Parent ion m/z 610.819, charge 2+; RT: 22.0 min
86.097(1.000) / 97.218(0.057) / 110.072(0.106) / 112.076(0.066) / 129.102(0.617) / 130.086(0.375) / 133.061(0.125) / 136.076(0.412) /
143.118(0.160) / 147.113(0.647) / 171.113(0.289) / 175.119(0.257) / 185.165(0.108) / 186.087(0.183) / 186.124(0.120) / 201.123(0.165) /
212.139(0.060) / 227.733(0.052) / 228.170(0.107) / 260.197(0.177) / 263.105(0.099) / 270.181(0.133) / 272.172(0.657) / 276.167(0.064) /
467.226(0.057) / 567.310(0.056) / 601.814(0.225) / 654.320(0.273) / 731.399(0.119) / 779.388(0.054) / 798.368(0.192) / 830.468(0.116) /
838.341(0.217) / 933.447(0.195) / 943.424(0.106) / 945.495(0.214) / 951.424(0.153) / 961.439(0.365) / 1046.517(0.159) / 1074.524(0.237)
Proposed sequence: EVGRPDGSYIK, almost certain
Explained intensity: 58%
From protein: Large ribosomal subunit protein uL14 (rplN, Q1D765)
Position in protein: 68-78
Protein's organism: Myxococcus xanthus
Measured neutral mass: 1219.623 Da
Order not fixed by the main ion series: E1-R4, P5-D6, G7-S8
Peak identities:
* 147.11 = y1
* 260.20 = y2
* 567.31 = y5
* 779.39 = y7
* 654.32 = b6
* 798.37 = b8
* 961.44 = b9
* 1074.52 = b10
* 129.10 = y1-H2O
* 130.09 = y1-NH3
* 943.42 = b9-H2O
* 201.12 = a2
* 933.45 = a9
* 601.81 = precursor-H2O(2+)
* 86.10 = L/I immonium
* 136.08 = Y immonium

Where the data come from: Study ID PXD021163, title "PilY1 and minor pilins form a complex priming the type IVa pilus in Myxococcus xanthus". Derived from Myxococcus xanthus DK 1622. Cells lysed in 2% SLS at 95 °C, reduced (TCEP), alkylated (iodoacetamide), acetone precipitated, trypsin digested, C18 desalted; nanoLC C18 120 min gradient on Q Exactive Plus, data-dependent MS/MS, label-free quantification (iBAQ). Sample details: strain: DK1622 derivative. Proteins were proteolysed with trypsin.